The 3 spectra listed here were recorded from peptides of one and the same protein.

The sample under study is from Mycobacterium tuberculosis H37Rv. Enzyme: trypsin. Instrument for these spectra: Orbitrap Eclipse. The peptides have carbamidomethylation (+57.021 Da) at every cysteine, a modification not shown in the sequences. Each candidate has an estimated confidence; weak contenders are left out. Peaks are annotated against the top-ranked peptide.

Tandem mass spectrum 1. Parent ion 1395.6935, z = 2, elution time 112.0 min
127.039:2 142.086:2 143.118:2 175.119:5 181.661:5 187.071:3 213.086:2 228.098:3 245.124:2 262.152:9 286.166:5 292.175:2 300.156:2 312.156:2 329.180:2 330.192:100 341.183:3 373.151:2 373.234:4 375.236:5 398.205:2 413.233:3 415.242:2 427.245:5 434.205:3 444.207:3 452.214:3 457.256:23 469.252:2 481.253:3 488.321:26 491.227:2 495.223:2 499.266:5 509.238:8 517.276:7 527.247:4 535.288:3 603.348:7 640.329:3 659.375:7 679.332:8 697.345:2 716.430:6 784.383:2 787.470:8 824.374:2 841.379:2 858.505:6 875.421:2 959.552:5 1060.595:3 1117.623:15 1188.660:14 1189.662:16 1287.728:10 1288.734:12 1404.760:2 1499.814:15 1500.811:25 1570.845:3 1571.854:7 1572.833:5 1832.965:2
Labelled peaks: 175.119 [y1] | 187.071 [b2] | 245.124 [y2-NH3] | 262.152 [y2] | 300.156 [b3] | 312.156 [PDV internal] | 329.180 [TGLG internal] | 375.236 [y3] | 488.321 [y4] | 527.247 [b6-H2O] | 603.348 [y5] | 640.329 [b7-H2O] | 716.430 [y6] | 787.470 [y7] | 858.505 [y8] | 959.552 [y9] | 1060.595 [y10] | 1117.623 [y11] | 1188.660 [y12] | 1189.662 [y12 M+1] | 1287.728 [y13] | 1288.734 [y13 M+1] | 1499.814 [y15] | 1500.811 [y15 M+1] | 1570.845 [y16]
Potential peptides: {"EGLSTGLGDEGGFAPDVAGTTAALDLISR": "very strong, 99%"}

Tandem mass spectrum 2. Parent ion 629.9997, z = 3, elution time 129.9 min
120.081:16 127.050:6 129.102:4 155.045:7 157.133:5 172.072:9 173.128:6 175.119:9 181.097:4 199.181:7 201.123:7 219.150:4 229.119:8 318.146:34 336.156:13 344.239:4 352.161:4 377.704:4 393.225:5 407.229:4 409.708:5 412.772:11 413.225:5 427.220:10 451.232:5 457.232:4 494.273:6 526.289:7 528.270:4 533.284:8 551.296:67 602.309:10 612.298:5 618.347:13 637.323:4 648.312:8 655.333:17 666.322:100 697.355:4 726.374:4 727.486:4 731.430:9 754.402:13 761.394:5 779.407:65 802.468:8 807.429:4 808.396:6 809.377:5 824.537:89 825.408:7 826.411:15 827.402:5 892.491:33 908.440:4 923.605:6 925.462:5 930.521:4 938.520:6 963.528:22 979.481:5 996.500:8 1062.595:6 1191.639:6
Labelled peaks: 120.081 [immonium F] | 155.045 [b2-NH3] | 172.072 [b2] | 173.128 [TV-CO internal] | 175.119 [y1] | 201.123 [TV internal] | 229.119 [VE internal] | 352.161 [b4-H2O] | 393.225 [y3] | 427.220 [PTVE internal] | 451.232 [b5-H2O] | 457.232 [VEVE internal] | 494.273 [y4] | 526.289 [PTVEV internal] | 533.284 [y5-H2O] | 551.296 [y5] | 648.312 [y6-H2O] | 655.333 [PTVEVE internal] | 666.322 [y6] | 697.355 [b7] | 761.394 [y7-H2O] | 779.407 [y7] | 809.377 [b8-NH3] | 892.491 [y8] | 908.440 [b9-NH3] | 925.462 [b9] | 963.528 [y9] | 979.481 [b10-NH3] | 996.500 [b10] | 1062.595 [y10] | 1191.639 [y11]
Potential peptides: {"GNPTVEVEVALIDGTFAR": "very strong, 99%"}

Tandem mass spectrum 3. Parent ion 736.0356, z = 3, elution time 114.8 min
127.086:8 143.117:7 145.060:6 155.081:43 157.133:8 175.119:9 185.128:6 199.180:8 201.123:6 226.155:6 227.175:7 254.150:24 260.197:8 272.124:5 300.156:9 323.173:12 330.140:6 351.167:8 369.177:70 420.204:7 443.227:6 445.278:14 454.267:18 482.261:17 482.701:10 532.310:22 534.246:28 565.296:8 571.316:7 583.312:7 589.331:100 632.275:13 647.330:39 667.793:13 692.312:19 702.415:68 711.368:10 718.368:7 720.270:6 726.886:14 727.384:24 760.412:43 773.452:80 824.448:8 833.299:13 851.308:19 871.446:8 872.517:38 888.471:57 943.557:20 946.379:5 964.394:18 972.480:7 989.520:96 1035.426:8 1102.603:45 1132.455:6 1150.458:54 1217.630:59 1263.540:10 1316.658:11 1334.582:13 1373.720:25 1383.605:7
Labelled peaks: 145.060 [b2] | 260.197 [y2] | 300.156 [IAD internal] | 330.140 [GSGQ internal] | 445.278 [y4] | 532.310 [y5] | 571.316 [y6-H2O] | 589.331 [y6] | 702.415 [y7] | 720.270 [b7] | 773.452 [y8] | 833.299 [b8-H2O] | 851.308 [b8] | 872.517 [y9] | 943.557 [y10] | 946.379 [b9-H2O] | 964.394 [b9] | 1035.426 [b10] | 1132.455 [b11-H2O] | 1150.458 [b11] | 1263.540 [b12] | 1334.582 [b13]
Potential peptides: {"SGETEDTMIADLAVAIGSGQIK": "very strong, 99%"}

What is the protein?
Enolase (eno, P9WNL1).

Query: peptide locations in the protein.
GNPTVEVEVALIDGTFAR (17-34), EGLSTGLGDEGGFAPDVAGTTAALDLISR (195-223), SGETEDTMIADLAVAIGSGQIK (365-386).

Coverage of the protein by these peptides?
Together they cover 69 out of 429 residues (16%).